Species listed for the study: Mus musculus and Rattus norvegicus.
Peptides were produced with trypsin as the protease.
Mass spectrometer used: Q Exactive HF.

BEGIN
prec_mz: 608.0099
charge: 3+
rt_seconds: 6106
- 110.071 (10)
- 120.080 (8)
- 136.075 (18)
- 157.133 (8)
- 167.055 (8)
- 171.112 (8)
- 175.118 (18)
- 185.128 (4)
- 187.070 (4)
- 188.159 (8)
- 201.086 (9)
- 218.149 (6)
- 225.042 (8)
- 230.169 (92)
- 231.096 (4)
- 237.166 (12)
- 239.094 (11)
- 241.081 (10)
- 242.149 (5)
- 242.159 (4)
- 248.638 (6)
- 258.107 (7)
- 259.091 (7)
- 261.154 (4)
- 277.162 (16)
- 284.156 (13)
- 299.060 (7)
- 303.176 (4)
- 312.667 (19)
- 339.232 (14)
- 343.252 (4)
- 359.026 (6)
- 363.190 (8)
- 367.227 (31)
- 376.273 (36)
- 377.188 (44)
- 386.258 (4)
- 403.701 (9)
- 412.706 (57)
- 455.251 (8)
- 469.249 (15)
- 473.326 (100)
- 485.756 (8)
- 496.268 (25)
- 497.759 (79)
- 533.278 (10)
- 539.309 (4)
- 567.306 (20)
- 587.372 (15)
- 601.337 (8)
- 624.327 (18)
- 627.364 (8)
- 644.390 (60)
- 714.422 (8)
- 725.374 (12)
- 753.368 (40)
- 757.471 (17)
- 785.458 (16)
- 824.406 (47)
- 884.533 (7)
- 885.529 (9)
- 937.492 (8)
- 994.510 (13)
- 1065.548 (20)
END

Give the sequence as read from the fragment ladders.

The neutral mass of the precursor (m/z 608.0099, 3+) is 1821.008 Da.

y-ion ladder, read starting at the C-terminus, from H2O plus a proton (19.018):
y1 376.273: +357.255 = K(+229.16)
y2 473.326: +97.053 = P
y3 587.372: +114.046 = N
y4 644.390: +57.018 = G
y5 757.471: +113.081 = L/I
y? 885.529: +128.058 = perhaps Q, or A + G (order unknown)
How far from the last y ion to MH+? 936.49 = unidentified residues

b fragments, read from the N-terminus, starting with one proton (1.007):
b1 367.227: +366.220 = H with the terminal +229.16
b2 496.268: +129.041 = E
b3 567.306: +71.038 = A
b4 624.327: +57.021 = G
b5 753.368: +129.041 = E
b6 824.406: +71.038 = A
b7 937.492: +113.086 = L/I
b8 994.510: +57.018 = G
b9 1065.548: +71.038 = A

It matches [TMT6plex]-HEAGEALGAIGNPK[TMT6plex], which is 1821.015 Da by calculation. Caveat: nothing in these steps tells L from I.

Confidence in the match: very strong
Fragment ions: 110.071: imm. H; 157.133: int. AL-CO; 171.112: int. LG; 185.128: int. AL; 187.070: int. GE; 201.086: int. EA; 230.169: intact tag; 237.166: y2++; 242.149: int. ALG; 248.638: b2++; 258.107: int. EAG; 284.156: b3++; 312.667: b4++; 339.232: a1; 367.227: b1; 376.273: y1; 377.188: b5++; 403.701: b6-H2O++; 412.706: b6++; 469.249: b7++; 473.326: y2; 496.268: b2; 497.759: b8++; 533.278: b9++; 539.309: a3; 567.306: b3; 587.372: y3; 624.327: b4; 627.364: y4-NH3; 644.390: y4; 725.374: a5; 753.368: b5; 757.471: y5; 824.406: b6; 885.529: y7; 937.492: b7; 994.510: b8; 1065.548: b9